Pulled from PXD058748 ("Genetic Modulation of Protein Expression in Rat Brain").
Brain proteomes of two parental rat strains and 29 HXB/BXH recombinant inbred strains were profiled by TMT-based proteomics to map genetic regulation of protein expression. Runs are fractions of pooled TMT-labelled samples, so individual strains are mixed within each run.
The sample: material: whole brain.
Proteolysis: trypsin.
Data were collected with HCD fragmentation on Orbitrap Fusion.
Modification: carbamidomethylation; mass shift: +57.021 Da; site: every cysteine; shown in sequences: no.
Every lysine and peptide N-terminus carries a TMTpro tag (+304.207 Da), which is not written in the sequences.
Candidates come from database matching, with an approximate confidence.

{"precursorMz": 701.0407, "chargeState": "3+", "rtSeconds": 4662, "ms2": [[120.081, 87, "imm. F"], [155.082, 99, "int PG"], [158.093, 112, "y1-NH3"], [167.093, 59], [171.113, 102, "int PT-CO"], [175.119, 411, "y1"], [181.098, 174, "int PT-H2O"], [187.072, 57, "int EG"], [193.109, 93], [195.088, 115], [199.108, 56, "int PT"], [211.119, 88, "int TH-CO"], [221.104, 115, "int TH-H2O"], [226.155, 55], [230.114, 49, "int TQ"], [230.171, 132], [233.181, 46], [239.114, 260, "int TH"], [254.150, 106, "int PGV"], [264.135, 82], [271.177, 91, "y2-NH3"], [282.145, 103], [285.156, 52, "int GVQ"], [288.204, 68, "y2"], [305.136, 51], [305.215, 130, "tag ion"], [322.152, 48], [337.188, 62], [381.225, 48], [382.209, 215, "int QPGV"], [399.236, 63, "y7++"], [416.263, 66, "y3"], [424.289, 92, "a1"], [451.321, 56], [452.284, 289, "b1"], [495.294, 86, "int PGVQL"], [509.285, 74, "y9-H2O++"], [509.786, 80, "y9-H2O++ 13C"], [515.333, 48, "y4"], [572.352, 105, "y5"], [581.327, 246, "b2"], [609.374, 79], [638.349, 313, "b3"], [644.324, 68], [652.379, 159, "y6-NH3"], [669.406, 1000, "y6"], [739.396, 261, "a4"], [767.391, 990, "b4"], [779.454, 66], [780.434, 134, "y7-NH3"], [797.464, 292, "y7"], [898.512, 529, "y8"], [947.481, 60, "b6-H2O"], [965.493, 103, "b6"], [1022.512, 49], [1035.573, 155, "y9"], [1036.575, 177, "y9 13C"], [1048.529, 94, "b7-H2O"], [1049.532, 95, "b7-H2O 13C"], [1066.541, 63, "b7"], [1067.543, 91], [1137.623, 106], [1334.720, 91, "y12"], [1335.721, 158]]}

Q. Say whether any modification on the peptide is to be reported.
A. No reportable modification.

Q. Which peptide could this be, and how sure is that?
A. FEGEPTTHTQPGVQLR
Estimated confidence: 0.99
Alternative assignments: nothing close

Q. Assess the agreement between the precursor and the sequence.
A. Against the calculated m/z of 701.0381, the error is +3.7 ppm.

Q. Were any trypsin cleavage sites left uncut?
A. The peptide contains none.